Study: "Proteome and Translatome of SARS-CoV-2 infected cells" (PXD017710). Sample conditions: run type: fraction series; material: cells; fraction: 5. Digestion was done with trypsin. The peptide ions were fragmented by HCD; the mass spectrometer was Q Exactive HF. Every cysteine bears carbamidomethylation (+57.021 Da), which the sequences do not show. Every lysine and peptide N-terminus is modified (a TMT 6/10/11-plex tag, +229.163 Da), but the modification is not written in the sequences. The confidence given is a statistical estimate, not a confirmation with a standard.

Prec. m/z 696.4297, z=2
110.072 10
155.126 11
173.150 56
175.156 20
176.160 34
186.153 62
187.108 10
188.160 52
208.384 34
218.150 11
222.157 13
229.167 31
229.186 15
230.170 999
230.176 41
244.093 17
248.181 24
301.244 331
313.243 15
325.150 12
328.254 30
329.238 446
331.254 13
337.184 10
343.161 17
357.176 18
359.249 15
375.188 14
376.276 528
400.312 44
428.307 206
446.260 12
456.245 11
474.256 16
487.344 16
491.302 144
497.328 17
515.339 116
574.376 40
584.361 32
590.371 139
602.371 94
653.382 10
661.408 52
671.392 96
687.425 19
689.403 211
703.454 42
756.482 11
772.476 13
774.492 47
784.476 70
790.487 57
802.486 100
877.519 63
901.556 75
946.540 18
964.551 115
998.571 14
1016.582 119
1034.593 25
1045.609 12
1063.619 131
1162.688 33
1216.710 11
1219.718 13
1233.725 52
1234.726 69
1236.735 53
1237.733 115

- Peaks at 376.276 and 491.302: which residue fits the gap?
  Delta = 115.026; match: aspartate (D) (residue mass 115.027).

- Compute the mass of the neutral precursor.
  Applying (m/z − 1.00728) × 2 yields 1390.845 Da.

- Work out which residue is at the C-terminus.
  K, lysine.

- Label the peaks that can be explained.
  187.108 -> int. VS, 230.170 -> intact tag, 301.244 -> a1, 329.238 -> b1, 359.249 -> y1-NH3, 375.188 -> int. SSSI, 376.276 -> y1, 400.312 -> a2, 428.307 -> b2, 487.344 -> a3, 491.302 -> y2, 497.328 -> b3-H2O, 515.339 -> b3, 574.376 -> a4, 584.361 -> b4-H2O, 590.371 -> y3, 602.371 -> b4, 661.408 -> a5, 671.392 -> b5-H2O, 687.425 -> precursor-H2O++, 689.403 -> b5, 703.454 -> y4, 772.476 -> y5-H2O, 774.492 -> a6, 784.476 -> b6-H2O, 790.487 -> y5, 802.486 -> b6, 877.519 -> y6, 901.556 -> b7, 946.540 -> y7-H2O, 964.551 -> y7, 998.571 -> b8-H2O, 1016.582 -> b8, 1045.609 -> y8-H2O, 1063.619 -> y8

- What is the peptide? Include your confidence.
  VVSSSIVDK (secure)